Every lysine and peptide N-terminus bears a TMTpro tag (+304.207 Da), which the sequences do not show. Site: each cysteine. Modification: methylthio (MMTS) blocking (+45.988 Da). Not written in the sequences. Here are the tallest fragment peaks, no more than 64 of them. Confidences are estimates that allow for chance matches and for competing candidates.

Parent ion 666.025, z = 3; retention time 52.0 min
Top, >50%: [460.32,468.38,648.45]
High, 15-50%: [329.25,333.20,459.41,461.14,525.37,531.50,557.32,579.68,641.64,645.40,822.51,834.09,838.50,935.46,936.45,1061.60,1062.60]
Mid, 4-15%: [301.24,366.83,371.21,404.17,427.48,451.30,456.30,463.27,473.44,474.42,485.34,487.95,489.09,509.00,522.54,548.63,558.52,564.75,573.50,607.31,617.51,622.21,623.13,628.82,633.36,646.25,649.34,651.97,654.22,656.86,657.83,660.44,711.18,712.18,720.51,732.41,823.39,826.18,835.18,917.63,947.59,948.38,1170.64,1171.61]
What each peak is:
y9^2+: 468.38
y4: 460.32
y9: 935.46
b7: 1061.60
b8^2+: 579.68
y3: 329.25
y8: 838.50
b7 M+1: 1062.60
y9 M+1: 936.45
b3: 645.40
y5: 557.32
y9-H2O^2+: 459.41
y10^2+: 525.37
y4 M+1: 461.14
b11^2+: 720.51
b4: 732.41
a3: 617.51
b6: 947.59
b1: 404.17
b4^2+: 366.83
y7^2+: 371.21
b3 M+1: 646.25
Leading candidate: VQISSQNPPPSPMPGR
Estimated confidence: very high, 99%
Other possibilities: none
PTMs: only the fixed ones
Monoisotopic mass: 1995.0532 Da
Share of listed intensity explained: 48%
Bond coverage: 10 of 15

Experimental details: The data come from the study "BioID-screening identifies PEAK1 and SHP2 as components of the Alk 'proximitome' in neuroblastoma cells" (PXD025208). Taxonomy: Homo sapiens. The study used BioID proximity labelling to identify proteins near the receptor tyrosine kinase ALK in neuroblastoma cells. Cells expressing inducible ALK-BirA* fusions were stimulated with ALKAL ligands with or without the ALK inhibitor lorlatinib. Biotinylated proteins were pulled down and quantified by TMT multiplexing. Recorded for this sample: strain: neuroblastoma cell line expressing inducible ALK-BirA*; material: cells; extract: streptavidin pull-down of biotinylated proteins. The sample was digested using trypsin. The mass spectrometer used was Orbitrap Fusion Lumos, with CID as the fragmentation method. Low-resolution MS/MS; allow 0.5 m/z on fragment masses.